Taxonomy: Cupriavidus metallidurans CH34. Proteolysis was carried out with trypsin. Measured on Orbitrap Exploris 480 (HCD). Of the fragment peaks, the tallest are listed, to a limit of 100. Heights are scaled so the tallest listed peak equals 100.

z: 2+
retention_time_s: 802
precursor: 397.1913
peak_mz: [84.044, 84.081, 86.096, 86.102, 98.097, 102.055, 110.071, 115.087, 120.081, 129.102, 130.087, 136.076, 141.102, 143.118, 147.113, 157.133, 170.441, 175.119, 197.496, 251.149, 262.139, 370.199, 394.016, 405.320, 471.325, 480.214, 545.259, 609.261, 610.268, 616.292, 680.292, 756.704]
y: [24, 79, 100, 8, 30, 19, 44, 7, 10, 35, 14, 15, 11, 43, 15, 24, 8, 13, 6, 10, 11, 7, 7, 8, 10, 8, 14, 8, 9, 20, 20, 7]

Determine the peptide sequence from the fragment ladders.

The precursor, m/z 397.1913 with charge state 2+, has neutral mass 792.368 Da.

y series, read from the C-terminus, starting from water plus a proton (19.018):
y1 147.113: +128.095 = K
y2 262.139: +115.026 = D
y4 480.214: +218.075 = a gap consistent with A + M(+15.99), or M + S
y5 609.261: +129.047 = E
y6 680.292: +71.031 = A
MH+ - last y ion: 113.08 = L/I

What the steps support is LAE{218.075}DK; they leave the rest open. Any L could be I.

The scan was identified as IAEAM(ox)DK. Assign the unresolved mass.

218.075: AM(ox), 218.073 by calculation
Whole peptide: calculated 792.369 Da, measured 792.368.

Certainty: 99%
Fragment assignments:
147.113 → y1
262.139 → y2
480.214 → y4
609.261 → y5
680.292 → y6
129.102 → y1-H2O
130.087 → y1-NH3
545.259 → y5-CH4SO
616.292 → y6-CH4SO
157.133 → a2
84.044 → imm. E-H2O
84.081 → imm. K-NH3
86.096 → imm. L/I
102.055 → imm. E